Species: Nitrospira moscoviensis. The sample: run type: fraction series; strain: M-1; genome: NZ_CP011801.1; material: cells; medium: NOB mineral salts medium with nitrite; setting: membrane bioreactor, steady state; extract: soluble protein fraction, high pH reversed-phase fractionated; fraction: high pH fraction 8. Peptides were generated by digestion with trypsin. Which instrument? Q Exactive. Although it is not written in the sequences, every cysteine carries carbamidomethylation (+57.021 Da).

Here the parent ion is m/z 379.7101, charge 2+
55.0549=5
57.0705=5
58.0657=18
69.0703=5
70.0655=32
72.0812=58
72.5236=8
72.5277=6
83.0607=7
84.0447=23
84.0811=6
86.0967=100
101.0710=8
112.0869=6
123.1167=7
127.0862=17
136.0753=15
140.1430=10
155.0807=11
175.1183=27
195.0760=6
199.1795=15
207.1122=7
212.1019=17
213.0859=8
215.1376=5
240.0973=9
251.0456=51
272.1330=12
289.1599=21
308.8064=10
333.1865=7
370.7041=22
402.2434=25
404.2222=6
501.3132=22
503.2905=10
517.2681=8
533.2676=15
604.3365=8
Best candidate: GPTGIGTR
Chance of being right: 99%
Mods: none | Chemical formula: C31H55N11O11 | Theoretical neutral mass: 757.4083 Da | Intensity explained: 37% | Cleavages seen: 4 of 7 | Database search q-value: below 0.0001 | Neutral mass: 757.406 Da | Residues the ladder does not order: G1-P2, G4-I5, G6-T7
Annotation: 86.0967 (Imm-L/I) | 70.0655 (Imm-P) | 175.1183 (y1) | 370.7041 (p-H2O²⁺) | 127.0862 (a2) | 155.0807 (b2) | 503.2905 (y5) | 604.3365 (y6) | 333.1865 (y3) | 112.0869 (Imm-R-NH3)